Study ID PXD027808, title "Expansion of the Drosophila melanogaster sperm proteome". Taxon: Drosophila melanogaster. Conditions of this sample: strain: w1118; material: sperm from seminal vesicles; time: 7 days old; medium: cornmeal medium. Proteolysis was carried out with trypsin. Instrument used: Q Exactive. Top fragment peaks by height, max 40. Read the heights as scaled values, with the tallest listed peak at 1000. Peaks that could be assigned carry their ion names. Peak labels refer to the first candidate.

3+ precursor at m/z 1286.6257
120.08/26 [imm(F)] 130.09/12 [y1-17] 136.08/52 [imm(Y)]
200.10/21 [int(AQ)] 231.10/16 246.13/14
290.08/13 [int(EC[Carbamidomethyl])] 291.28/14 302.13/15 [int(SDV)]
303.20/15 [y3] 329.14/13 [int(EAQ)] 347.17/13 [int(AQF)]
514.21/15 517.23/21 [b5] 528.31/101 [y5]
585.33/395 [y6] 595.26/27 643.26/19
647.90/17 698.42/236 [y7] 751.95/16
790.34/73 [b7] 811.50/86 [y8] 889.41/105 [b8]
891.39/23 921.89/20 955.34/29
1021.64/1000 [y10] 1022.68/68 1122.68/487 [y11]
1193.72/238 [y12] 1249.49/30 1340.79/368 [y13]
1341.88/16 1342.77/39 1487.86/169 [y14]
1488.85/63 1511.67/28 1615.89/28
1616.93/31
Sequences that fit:
  GSKDEC[Carbamidomethyl]IVEC[Carbamidomethyl]AYVESDVTEAQFFATPLILGPQGVK (prob. 90%)
Modifications: carbamidomethylation on C6 and carbamidomethylation on C10; Calculated monoisotopic mass: 3856.8539 Da; Cleavages seen: 13 of 34; Precursor neutral mass: 3856.855 Da; Order not fixed by the main ion series: G1-E5, C6-I7, E9-Q21, P26-L27, P31-Q32, G33-K35